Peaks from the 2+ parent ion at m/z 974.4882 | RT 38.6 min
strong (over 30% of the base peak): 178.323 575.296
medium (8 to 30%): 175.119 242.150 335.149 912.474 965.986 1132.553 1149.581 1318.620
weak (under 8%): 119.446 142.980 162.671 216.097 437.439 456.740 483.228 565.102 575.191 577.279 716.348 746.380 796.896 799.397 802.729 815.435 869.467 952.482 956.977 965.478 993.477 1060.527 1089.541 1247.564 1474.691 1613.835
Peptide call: LQNTGVADGYPVRLEC(+57.02)R
Match probability: 90%
Error: -0.7 ppm | Backbone bonds with an ion: 7 of 16 | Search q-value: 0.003 | From protein: Palladin (PALLD, Q8WX93) | Location: 1240-1256 | Protein's organism: Homo sapiens
Ion assignments: {"y9++": 575.296, "y2": 335.149, "y7-NH3": 912.474, "y9": 1149.581, "y9-NH3": 1132.553, "y11-NH3": 1318.620, "b2": 242.150, "y1": 175.119, "prec-NH3++": 965.986, "y4": 577.279, "y10-NH3": 1247.564, "y5-NH3": 716.348, "y13++": 746.380, "y14++": 796.896, "y13-NH3": 1474.691, "b8": 799.397, "prec-H2O++": 965.478, "b15": 1613.835, "int NT": 216.097}

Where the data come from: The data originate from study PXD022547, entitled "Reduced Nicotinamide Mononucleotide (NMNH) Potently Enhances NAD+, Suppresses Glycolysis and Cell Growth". Sample species: Homo sapiens. The sample: material: cultured cells. Protease for the digest: trypsin. MS2 spectra: HCD, acquired on Orbitrap Fusion Lumos.